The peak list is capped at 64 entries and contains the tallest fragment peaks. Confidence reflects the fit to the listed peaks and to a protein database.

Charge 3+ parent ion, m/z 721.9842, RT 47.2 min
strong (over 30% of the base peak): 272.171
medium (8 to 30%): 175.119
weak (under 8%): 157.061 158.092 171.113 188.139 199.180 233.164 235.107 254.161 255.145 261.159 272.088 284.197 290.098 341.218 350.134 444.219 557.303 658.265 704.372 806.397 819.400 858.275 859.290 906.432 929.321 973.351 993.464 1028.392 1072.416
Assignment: GILGYTEDAVVSSDFIGDPR with an iron(III) ion in place of three protons (+52.911 Da) (unlocalised)
Match confidence: good
Close rivals: none
Protein: Glyceraldehyde-3-phosphate dehydrogenase (Cthe_0137, A3DBP9)
Location: 271-290
Protein's organism: Acetivibrio thermocellus
Precursor neutral mass: 2162.931 Da
Assignments: 158.092 = y1-NH3+ | 171.113 = b2+ | 175.119 = y1+ | 233.164 = int(FI-CO) | 254.161 = y2-H2O+ | 255.145 = y2-NH3+ | 261.159 = int(FI) | 272.088 = int(SSD-H2O) | 272.171 = y2+ | 284.197 = b3+ | 290.098 = int(SSD) | 341.218 = b4+ | 350.134 = int(SDF) | 444.219 = y4+ | 557.303 = y5+ | 704.372 = y6+ | 819.400 = y7+ | 906.432 = y8+ | 973.351 = b9+ | 993.464 = y9+ | 1072.416 = b10+

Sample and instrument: The sample: organism: SEM1b microbial consortium (Ruminiclostridium thermocellum, Coprothermobacter proteolyticus, Methanothermobacter thermautotrophicus and others); material: cells from culture; medium: spruce cellulose medium; time: 13 h. The peptides result from digestion with trypsin. Setup: Q Exactive, HCD.